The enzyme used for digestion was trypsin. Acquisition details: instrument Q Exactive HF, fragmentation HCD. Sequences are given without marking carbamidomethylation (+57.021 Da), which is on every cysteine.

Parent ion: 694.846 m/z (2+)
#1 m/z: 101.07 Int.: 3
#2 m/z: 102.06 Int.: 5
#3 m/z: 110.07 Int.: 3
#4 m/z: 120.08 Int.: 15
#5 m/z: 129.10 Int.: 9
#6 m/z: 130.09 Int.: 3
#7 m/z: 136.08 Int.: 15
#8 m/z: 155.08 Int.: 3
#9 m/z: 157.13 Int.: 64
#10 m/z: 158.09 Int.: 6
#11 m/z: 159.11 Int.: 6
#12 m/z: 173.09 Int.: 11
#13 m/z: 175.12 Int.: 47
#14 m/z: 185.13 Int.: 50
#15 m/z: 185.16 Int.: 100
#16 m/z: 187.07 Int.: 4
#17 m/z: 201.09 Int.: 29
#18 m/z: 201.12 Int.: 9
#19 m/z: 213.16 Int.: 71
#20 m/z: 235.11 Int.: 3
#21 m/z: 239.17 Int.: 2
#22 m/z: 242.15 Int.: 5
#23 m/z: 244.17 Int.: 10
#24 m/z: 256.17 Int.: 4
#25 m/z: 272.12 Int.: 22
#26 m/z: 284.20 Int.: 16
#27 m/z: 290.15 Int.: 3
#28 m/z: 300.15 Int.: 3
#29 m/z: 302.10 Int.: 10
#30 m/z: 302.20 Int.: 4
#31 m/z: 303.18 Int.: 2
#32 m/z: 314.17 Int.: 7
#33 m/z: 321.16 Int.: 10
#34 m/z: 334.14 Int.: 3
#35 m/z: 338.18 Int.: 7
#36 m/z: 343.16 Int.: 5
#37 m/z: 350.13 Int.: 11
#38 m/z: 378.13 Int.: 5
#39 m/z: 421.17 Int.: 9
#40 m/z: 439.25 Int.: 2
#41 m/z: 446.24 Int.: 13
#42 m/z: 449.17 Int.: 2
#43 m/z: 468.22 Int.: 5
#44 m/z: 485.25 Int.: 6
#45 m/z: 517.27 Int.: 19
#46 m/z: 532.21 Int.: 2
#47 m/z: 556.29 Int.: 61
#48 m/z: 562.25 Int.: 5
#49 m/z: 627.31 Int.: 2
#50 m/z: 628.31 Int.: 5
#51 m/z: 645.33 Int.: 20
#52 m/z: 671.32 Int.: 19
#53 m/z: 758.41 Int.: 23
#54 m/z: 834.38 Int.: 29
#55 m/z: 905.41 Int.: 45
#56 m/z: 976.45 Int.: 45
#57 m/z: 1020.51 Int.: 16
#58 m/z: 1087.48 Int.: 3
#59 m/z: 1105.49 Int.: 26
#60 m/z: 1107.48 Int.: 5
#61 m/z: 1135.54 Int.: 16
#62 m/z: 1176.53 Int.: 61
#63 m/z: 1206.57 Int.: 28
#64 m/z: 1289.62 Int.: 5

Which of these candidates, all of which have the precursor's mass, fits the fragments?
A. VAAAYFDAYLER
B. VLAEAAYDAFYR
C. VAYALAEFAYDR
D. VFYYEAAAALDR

Candidate B, VLAEAAYDAFYR. The matched b and y ions number 3 for A, 13 for B, 4 for C and 3 for D.

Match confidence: very strong, 99%
Labelled peaks: imm. E (102.06); imm. F (120.08); imm. Y (136.08); LA-CO internal (157.13); y(1)-NH3 (158.09); AE-CO internal (173.09); y(1) (175.12); LA internal (185.13); a(2) (185.16); DA internal (187.07); AE internal (201.09); b(2) (213.16); AY internal (235.11); AEA internal (272.12); b(3) (284.20); LAE internal (314.17); y(2)-NH3 (321.16); DAF internal (334.14); y(2) (338.18); AEAA internal (343.16); AYD internal (350.13); AAYD internal (421.17); y(3) (485.25); y(4) (556.29); y(5) (671.32); y(6) (834.38); y(7) (905.41); y(8) (976.45); y(9)-H2O (1087.48); y(9) (1105.49); y(10) (1176.53); y(11) (1289.62)